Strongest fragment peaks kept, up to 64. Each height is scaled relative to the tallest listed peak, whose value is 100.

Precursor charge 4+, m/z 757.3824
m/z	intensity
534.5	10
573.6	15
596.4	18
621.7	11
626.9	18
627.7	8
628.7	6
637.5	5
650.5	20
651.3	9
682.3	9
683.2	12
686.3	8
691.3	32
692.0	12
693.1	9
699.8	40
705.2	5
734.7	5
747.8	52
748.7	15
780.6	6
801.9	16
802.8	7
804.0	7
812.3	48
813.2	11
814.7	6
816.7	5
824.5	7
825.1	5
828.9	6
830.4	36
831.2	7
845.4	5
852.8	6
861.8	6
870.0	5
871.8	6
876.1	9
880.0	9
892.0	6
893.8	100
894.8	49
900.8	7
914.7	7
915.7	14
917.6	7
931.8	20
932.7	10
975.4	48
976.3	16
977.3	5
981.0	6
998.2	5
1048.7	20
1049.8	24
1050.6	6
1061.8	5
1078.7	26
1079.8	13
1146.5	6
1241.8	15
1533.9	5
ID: LGLALNYSVFYYEIQNAPE(+14.02)QAC(+57.02)HLAK
Assignment confidence: very low
Next best: none
Peak identities: y15++ at 893.8 | y13++ at 747.8 | y16++ at 975.4 | y14++ at 812.3 | y17+++ or y6 at 699.8 | y12++ at 691.3 | b10 at 1078.7 | y9-H2O at 1049.8 | b9 at 931.8 | y16+++ at 650.5 | y17++ at 1048.7 | y11++ at 626.9 | y15+++ at 596.4 | b11 at 1241.8 | b10 isotope at 1079.8 | b11++ at 621.7 | y9++ at 534.5 | b9 isotope at 932.7 | b9-NH3 at 914.7 | b8-H2O at 814.7 | b13 at 1533.9 | b10-NH3 at 1061.8

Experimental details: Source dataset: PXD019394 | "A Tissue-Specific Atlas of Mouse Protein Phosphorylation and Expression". Organism(s): Mus musculus. Sample details: run type: fraction series; material: brain; extract: whole proteome, in-gel tryptic digest; fraction: 10. The protein sample was treated with trypsin for digestion. The mass spectrometer used was LTQ Orbitrap, with CID as the fragmentation method. Fragment masses are of low resolution, good to about 0.5 m/z.